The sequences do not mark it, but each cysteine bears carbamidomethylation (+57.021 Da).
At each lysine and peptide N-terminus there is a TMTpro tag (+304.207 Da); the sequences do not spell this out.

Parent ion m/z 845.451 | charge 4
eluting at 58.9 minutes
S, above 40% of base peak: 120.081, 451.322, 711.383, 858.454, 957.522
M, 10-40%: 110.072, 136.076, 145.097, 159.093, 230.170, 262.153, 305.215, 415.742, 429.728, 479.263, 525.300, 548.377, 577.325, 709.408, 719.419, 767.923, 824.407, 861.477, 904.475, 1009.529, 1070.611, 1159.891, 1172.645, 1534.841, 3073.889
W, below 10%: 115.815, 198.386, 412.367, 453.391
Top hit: GYWFVLTAESLSWYKDDEEK [90%]
Modified residues: only the fixed ones | Chemical formula: C140[13C]21H235N27[15N]6O45 | Calculated mass: 3377.7641 Da | Matched intensity: 65% | Bond coverage: 9 of 19 | Protein's organism: Mus musculus | Order taken from the database: G1-Y2, T7-L11, S12-W13, Y14-D17
Fragment ions: 120.08 [imm F] | 136.08 [imm Y] | 159.09 [imm W] | 305.22 [intact tag] | 451.32 [y1] | 525.30 [b2] | 709.41 [y3] | 711.38 [b3] | 767.92 [y7^2] | 858.45 [b4] | 904.48 [y9^2] | 957.52 [b5] | 1070.61 [b6] | 1534.84 [y7]

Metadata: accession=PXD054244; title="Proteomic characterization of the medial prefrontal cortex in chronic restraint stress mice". This one is from Mus musculus. Recorded for this sample: material: medial prefrontal cortex. The enzyme used for digestion was trypsin. Data acquired on Orbitrap Fusion Lumos.